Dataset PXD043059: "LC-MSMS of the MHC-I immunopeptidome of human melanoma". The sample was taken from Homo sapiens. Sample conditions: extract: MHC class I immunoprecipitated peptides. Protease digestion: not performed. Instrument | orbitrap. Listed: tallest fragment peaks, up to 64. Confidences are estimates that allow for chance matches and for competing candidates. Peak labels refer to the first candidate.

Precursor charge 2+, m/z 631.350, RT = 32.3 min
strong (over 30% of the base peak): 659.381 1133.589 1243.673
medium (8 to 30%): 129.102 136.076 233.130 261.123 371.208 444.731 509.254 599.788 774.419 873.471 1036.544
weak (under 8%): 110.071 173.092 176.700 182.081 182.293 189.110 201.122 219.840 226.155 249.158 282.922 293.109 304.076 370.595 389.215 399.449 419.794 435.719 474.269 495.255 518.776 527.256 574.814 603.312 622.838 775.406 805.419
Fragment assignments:
136.076: immonium Y
226.155: b(2)
233.130: PY-CO internal
261.123: PY internal
371.208: b(3)-H2O
389.215: b(3)
474.269: y(4)
518.776: y(9)++
603.312: b(5)
622.838: precursor-NH3++
659.381: y(6)
774.419: y(7)
873.471: y(8)
1036.544: y(9)
1133.589: y(10)
Proposed peptides:
  KPYVDGKGREL	confident
Explained intensity: 60%
Bonds covered: 6 of 10
Source protein: Spectrin alpha chain, non-erythrocytic 1 (SPTAN1, Q13813)
Position in protein: 2446-2456
Measured neutral mass: 1260.685 Da